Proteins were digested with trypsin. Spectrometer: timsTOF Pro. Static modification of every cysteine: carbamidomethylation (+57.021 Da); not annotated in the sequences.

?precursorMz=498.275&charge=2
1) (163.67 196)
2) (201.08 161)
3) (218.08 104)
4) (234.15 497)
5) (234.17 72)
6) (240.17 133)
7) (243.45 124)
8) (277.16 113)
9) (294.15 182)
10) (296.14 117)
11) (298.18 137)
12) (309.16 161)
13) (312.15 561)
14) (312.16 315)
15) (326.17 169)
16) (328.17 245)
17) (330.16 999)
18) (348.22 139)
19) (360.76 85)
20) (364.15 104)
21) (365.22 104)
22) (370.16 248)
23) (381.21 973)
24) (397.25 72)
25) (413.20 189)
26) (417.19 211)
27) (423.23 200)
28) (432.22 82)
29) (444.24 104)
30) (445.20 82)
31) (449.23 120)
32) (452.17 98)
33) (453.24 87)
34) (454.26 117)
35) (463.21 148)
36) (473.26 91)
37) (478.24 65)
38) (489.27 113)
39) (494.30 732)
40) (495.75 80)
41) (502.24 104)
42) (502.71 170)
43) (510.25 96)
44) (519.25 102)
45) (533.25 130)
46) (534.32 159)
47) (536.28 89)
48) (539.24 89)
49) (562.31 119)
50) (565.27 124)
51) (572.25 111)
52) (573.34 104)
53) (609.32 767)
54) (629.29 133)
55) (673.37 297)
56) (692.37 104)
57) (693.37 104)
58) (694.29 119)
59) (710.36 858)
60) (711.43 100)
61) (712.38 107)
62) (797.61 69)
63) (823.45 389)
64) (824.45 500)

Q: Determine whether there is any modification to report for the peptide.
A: None.

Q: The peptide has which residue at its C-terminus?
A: Lysine (K).

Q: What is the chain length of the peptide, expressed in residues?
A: 9 residues long.

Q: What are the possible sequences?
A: ATITDIFSK (99%)

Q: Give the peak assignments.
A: 234.15 y2 | 381.21 y3 | 494.30 y4 | 609.32 y5 | 710.36 y6 | 823.45 y7 | 502.24 b5 | 692.37 y6-H2O | 489.27 prec-H2O++ | 312.15 int. ITD-H2O | 330.16 int. ITD | 463.21 int. DIFS

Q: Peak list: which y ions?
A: y2, y3, y4, y5, y6 and y7.

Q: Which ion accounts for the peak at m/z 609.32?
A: The peak at m/z 609.32 belongs to y5, i.e. the last 5 residues (DIFSK), charge 1+.